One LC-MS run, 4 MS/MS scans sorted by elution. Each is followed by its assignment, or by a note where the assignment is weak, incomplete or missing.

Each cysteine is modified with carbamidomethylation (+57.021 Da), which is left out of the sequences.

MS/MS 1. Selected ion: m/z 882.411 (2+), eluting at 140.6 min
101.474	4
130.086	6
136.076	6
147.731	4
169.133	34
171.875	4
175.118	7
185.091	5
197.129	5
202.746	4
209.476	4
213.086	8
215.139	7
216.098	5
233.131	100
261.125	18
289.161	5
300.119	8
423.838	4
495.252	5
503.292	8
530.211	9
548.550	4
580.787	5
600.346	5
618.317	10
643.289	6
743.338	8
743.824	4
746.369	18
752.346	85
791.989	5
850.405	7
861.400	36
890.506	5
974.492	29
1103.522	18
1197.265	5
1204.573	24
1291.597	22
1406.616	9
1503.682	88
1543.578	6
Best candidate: M(ox)LPDSTEIDQDTINR (secure, 99%)
What each peak is: 175.118 y1+, 185.091 internal-PD-CO, 197.129 b2-CH4SO+, 213.086 internal-PD, 215.139 internal-TI, 233.131 a2+, 261.125 b2+, 289.161 y2+, 300.119 internal-PDS, 503.292 y4+, 618.317 y5+, 643.289 internal-PDSTEI, 743.338 y13-H2O++, 743.824 y13-NH3++, 746.369 y6+, 752.346 y13++, 850.405 p-CH4SO++, 861.400 y7+, 974.492 y8+, 1103.522 y9+, 1204.573 y10+, 1291.597 y11+, 1406.616 y12+, 1503.682 y13+

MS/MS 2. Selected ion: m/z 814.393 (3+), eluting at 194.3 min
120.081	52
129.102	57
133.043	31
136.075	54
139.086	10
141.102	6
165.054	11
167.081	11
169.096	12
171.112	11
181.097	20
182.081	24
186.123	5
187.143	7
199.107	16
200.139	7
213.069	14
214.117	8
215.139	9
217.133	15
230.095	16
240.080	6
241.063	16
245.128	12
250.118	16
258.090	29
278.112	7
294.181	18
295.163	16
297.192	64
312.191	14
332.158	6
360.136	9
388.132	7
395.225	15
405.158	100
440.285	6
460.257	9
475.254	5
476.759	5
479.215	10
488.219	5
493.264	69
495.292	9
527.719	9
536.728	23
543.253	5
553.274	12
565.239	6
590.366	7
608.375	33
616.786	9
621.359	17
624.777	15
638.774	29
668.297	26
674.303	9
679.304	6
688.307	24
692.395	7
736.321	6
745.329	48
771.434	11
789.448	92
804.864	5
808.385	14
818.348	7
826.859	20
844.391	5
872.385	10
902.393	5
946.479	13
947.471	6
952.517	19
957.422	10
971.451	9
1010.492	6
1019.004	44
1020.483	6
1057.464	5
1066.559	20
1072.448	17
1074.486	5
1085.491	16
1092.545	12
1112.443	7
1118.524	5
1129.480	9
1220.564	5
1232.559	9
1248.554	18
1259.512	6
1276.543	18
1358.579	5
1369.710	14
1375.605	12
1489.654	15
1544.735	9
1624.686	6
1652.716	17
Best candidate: CPFPSRPDN(deam)GFVNYPAKPTLY (secure, 99%)
What each peak is: 120.081 immonium F, 133.043 a1+, 136.075 immonium Y, 141.102 internal-PA-CO, 169.096 internal-PA, 171.112 internal-PT-CO, 181.097 internal-PT-H2O, 182.081 y1+, 186.123 internal-VN-CO, 187.143 internal-TL-CO, 199.107 internal-PT, 200.139 internal-AK, 214.117 internal-VN, 215.139 internal-TL, 217.133 internal-PF-CO, 230.095 a2+, 240.080 b2-H2O+, 245.128 internal-PF, 250.118 internal-NY-CO, 258.090 b2+, 278.112 internal-NY, 294.181 internal-PTL-H2O, 295.163 y2+, 297.192 internal-PAK, 312.191 internal-PTL, 332.158 internal-FPS, 395.225 y7++, 405.158 b3+, 440.285 internal-KPTL, 460.257 internal-YPAK, 475.254 y4-H2O+, 476.759 y8++, 479.215 b8++, 493.264 y4+, 495.292 internal-PAKPT, 527.719 b9-H2O++, 536.728 b9++, 553.274 internal-PSRPD, 565.239 b10++, 608.375 internal-PAKPTL, 621.359 y5+, 638.774 b11++, 668.297 internal-PSRPDN(deam), 679.304 b12-H2O++, 688.307 b12++, 692.395 y6+, 736.321 b13-H2O++, 745.329 b13++, 771.434 y7-H2O+, 789.448 y7+, 808.385 p-H2O+++, 818.348 b14-NH3++, 826.859 b14++, 902.393 b16-NH3++, 952.517 y8+, 957.422 b8+, 1010.492 y18-NH3++, 1019.004 y18++, 1066.559 y9+, 1072.448 b9+, 1092.545 y19++, 1112.443 b10-NH3+, 1129.480 b10+, 1259.512 b11-NH3+, 1276.543 b11+, 1358.579 b12-NH3+, 1369.710 y12+, 1375.605 b12+, 1489.654 b13+, 1652.716 b14+

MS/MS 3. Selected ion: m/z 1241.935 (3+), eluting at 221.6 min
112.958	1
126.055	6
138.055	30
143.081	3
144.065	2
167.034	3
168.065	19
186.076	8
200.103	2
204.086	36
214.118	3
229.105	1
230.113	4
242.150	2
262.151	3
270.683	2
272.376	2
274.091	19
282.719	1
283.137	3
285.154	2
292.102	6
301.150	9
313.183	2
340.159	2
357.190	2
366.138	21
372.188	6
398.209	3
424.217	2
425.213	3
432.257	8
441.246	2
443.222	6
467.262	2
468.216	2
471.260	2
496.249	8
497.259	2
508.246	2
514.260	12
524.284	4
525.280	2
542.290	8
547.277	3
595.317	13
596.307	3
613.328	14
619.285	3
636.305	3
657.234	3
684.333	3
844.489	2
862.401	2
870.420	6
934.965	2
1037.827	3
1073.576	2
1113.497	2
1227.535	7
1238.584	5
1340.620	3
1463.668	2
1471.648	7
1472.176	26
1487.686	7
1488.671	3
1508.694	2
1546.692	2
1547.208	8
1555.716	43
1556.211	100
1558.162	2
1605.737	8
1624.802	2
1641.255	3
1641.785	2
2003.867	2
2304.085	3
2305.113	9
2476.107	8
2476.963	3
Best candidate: AAATQAVPAPNQQPEVFCN(deam)QIFINNEWHDAVSR (uncertain, 55%); alternatively AAATQAVPAPNQQPEVFCNQ(deam)IFINNEWHDAVSR (outside chance, 30%)
What each peak is for the first candidate: 143.081 b2+, 200.103 internal-QA, 214.118 b3+, 230.113 internal-TQ, 242.150 internal-QI, 262.151 y2+, 283.137 internal-APN, 301.150 internal-ATQ, 340.159 internal-PNQ, 372.188 internal-AATQ, 425.213 b5-H2O+, 432.257 y4+, 443.222 b5+, 468.216 internal-PNQQ, 496.249 b6-H2O+, 508.246 internal-PAPNQ, 514.260 b6+, 547.277 y5+, 595.317 b7-H2O+, 596.307 b7-NH3+, 613.328 b7+, 636.305 internal-PAPNQQ, 684.333 y6+, 870.420 y7+, 1113.497 y9+, 1227.535 y10+, 1238.584 y20++, 1340.620 y11+, 1463.668 y24-NH3++, 1472.176 y24++, 1487.686 y12+, 1547.208 y26-H2O++, 1556.211 y26++, 1605.737 y27++, 1641.255 y28++, 2003.867 y16+, 2476.107 y20+

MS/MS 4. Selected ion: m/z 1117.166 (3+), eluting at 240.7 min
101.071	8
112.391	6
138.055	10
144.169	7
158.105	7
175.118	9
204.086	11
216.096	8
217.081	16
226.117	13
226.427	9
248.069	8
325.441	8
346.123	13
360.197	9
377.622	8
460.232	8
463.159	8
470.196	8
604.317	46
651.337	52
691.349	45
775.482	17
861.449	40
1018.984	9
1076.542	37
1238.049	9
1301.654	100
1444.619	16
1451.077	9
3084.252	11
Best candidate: SCNTPWADNWLVDTGDSEPQSQGLSPFGQR (probable, 90%)
What each peak is: 101.071 immonium Q, 175.118 y1+, 216.096 internal-NT, 217.081 internal-DT, 226.117 internal-PQ, 248.069 b2+, 360.197 y3+, 463.159 b4+, 604.317 y5+, 651.337 y12++, 691.349 y6+, 861.449 y8+, 1076.542 y10+, 1301.654 y12+, 1444.619 b12+

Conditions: The origin of the sample is Homo sapiens. The sample: fraction: 09. Peptides were fragmented with HCD.